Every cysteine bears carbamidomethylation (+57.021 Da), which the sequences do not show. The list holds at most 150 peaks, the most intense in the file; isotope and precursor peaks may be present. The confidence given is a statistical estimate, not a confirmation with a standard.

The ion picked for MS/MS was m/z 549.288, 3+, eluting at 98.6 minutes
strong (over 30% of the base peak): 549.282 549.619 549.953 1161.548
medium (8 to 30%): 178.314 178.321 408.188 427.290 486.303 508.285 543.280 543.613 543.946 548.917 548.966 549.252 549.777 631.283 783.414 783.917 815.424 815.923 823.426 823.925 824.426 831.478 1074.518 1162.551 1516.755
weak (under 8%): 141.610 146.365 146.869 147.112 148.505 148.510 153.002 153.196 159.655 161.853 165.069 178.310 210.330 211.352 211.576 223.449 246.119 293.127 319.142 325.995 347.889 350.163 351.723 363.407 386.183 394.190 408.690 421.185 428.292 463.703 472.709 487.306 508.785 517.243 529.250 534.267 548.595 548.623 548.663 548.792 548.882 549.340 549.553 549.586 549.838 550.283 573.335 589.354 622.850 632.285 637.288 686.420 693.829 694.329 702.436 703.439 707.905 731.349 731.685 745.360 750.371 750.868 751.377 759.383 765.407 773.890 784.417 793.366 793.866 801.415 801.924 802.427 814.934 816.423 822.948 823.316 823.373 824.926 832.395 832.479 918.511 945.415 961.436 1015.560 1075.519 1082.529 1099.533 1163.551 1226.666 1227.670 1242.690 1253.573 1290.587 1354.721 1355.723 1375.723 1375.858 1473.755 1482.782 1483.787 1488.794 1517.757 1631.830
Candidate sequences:
#1 M[Oxidation]QQLNPSEISEIIK: 0.99
Modified residues: oxidation on M1
Formula: C70H120N18O25S
Monoisotopic mass: 1644.8393 Da
Intensity explained: 48%
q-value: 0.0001
Residues whose order the peaks leave open: none
Marked peaks: y1 at 147.112, c1 at 165.069, c2 at 293.127, y6^2+ at 351.723, c3 at 421.185, z4 at 486.303, z4 M+1 at 487.306, y9^2+ at 508.285, y9^2+ M+1 at 508.785, b4 at 517.243, c4 at 534.267, p-18^3+ at 543.280, p-17^3+ at 543.613, p-17^3+ M+1 at 543.946, p^3+ at 549.282, z5 at 573.335, y5 at 589.354, b5 at 631.283, b5 M+1 at 632.285, z6 at 686.420, y6 at 702.436, y6 M+1 at 703.439, c6 at 745.360, p^2+ at 823.426, p^2+ M+1 at 823.925, p^2+ M+2 at 824.426, p^2+ M+3 at 824.926, y7 at 831.478, c7 at 832.395, y7 M+1 at 832.479, y8 at 918.511, c8 at 961.436, y9 at 1015.560, c9 at 1074.518, c9 M+1 at 1075.519, c10 at 1161.548, c10 M+1 at 1162.551, c10 M+2 at 1163.551, z11 at 1226.666, z11+1 at 1227.670, y11 at 1242.690, c11 at 1290.587, z12 at 1354.721, z12 M+1 at 1355.723, z13 at 1482.782, z13+1 at 1483.787, c13 at 1516.755, c13 M+1 at 1517.757

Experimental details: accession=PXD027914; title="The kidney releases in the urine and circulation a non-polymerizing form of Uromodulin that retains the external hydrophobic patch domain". The study asks whether a non-polymerizing form of uromodulin that keeps the external hydrophobic patch (THP+EHP) exists in urine and serum. Uromodulin was immunoprecipitated from human urine (after removing polymerizing THP) or from serum and digested with trypsin or chymotrypsin to map its C terminus by LC-MS/MS with different fragmentation modes. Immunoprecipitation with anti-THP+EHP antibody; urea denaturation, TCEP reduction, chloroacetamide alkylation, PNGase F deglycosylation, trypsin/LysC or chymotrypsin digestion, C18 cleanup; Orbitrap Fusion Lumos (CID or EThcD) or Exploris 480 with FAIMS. The sample: organism: Homo sapiens; method: Orbitrap Fusion Lumos, trypsin digest, EThcD. Enzyme: trypsin. Fragmentation mode: EThcD.